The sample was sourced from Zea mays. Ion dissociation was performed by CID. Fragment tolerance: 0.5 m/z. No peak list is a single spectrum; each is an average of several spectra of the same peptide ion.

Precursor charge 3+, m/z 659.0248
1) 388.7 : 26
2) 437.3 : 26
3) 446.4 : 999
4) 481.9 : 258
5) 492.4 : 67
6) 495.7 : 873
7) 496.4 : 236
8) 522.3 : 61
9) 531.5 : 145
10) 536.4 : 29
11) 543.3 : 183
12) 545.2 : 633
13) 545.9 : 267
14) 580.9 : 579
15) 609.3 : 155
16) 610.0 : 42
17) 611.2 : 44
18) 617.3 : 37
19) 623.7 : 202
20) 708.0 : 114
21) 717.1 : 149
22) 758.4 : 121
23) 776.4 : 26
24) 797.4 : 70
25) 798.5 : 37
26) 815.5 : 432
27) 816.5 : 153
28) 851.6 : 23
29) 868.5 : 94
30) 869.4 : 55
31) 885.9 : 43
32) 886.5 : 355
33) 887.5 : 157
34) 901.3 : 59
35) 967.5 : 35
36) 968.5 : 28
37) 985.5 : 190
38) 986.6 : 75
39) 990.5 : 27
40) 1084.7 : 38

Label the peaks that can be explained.
* 543.3 = y5
* 758.4 = y7 +TN
* 815.5 = y8 +G
* 886.5 = y9 +A
* 985.5 = y10 +V
* 1084.7 = y11 +V
* 492.4 = b2 +[TMT6plex]-VY
* 776.4 = b4 +FH
* 388.7 = b4²⁺
* 990.5 = b6 +DV
* 495.7 = b6²⁺
* 545.2 = b7²⁺ +V
* 580.9 = b8²⁺ +A
* 609.3 = b9²⁺ +G
* 717.1 = b11²⁺ +TN
* 851.6 = b14²⁺ +PTA
* 797.4 = y8-H2O
* 868.5 = y9-H2O
* 967.5 = y10-H2O
* 708.0 = b11-H2O²⁺
* 798.5 = y8-H2O+i
* 816.5 = y8+i
* 887.5 = y9+i
* 986.6 = y10+i

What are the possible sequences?
1. [TMT6plex]-VYFHDVVAGTNPTAVR (0.99)

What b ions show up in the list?
b2, b4, b6, b7, b8, b9, b11 and b14.

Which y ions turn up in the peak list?
y5, y7, y8, y9, y10 and y11.

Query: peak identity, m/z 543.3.
Ion: y5. m/z: 543.3. Corresponds to the last 5 residues (PTAVR), charge 1+.